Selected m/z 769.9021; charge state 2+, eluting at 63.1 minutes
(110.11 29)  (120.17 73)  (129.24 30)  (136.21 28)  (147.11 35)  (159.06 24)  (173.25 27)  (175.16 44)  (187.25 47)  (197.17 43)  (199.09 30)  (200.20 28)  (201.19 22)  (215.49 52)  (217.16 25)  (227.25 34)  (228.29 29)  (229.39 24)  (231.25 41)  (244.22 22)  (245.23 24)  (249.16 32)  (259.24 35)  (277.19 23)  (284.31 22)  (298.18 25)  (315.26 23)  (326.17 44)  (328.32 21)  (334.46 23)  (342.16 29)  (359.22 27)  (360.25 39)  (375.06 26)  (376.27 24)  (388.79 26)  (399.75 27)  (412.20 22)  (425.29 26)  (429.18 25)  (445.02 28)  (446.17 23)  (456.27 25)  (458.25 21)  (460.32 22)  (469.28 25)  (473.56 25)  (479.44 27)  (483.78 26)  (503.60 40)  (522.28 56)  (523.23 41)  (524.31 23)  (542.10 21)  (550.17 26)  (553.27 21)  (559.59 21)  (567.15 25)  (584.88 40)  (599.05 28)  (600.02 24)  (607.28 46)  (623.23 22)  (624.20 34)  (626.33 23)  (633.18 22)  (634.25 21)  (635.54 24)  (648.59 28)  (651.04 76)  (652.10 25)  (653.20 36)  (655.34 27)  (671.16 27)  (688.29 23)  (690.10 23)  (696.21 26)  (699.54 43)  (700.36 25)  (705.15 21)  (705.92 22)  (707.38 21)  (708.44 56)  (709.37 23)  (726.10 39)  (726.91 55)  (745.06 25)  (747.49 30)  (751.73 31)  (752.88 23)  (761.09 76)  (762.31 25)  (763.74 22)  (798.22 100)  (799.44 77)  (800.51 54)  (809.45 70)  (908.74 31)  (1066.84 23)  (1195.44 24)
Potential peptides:
#1 ITEESAVTTFEALK (confidence 99%)
Molecular formula: C68H111N15O25
Error: +1.4 ppm
Explained intensity: 17%
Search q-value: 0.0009
Protein match: E3 ubiquitin-protein ligase Rnf220 (Rnf220, Q6PDX6)
Organism: Mus musculus
Fragment matches:
- Imm-F, 120.17
- y1, 147.11
- a2, 187.25
- b2-H2O, 197.17
- b3-H2O, 326.17
- y4, 460.32
- y5, 607.28
- y6, 708.44
- y6 iso1, 709.37
- parent-H2O²⁺, 761.09
- y7, 809.45

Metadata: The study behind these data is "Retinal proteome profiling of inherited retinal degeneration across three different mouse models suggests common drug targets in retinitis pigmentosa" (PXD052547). Sample source (organism): Mus musculus. The study profiles the retinal proteome of three inherited retinal degeneration mouse models (rd10, RhoP23H/WT and Rpe65 knockout) against age- and sex-matched wild-type mice to find shared disease pathways and drug targets in retinitis pigmentosa. Cohorts were raised at two institutions and measured in three facilities with data-dependent or data-independent acquisition. The runs here are P23H heterozygous retinas from one data-dependent acquisition cohort. Conditions of this sample: material: retina; genotype: RhoP23H/WT heterozygous; health: retinitis pigmentosa model (autosomal dominant). The proteins had been digested by trypsin. Fragmentation by HCD; spectra measured on Orbitrap Fusion Lumos. Fragments were measured at unit resolution, so match them within 0.5 m/z.